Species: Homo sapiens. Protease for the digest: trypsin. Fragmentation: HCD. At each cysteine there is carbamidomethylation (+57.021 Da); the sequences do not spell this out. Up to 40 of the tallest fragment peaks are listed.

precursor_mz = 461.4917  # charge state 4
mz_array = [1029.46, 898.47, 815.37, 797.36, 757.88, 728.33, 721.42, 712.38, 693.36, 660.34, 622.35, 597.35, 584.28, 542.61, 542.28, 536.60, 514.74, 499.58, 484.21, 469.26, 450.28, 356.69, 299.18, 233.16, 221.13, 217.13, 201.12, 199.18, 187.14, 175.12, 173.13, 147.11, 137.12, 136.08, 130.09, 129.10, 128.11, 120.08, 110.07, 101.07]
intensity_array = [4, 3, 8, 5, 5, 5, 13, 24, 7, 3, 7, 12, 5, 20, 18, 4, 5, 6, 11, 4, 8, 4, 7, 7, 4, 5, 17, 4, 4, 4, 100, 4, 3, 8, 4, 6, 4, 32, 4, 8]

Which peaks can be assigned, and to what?
101.07 is immonium Q; 120.08 is immonium F; 129.10 is y1-18; 130.09 is y1-17; 147.11 is y1; 173.13 is a2; 201.12 is b2; 217.13 is y3-17^2; 299.18 is y4^2; 356.69 is y5^2; 450.28 is y3; 597.35 is y4; 693.36 is y11^2; 712.38 is y5; 757.88 is y12^2; 898.47 is y7

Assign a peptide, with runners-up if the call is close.
1. SLQESRPFSVDFFRK, very high

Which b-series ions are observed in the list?
b2.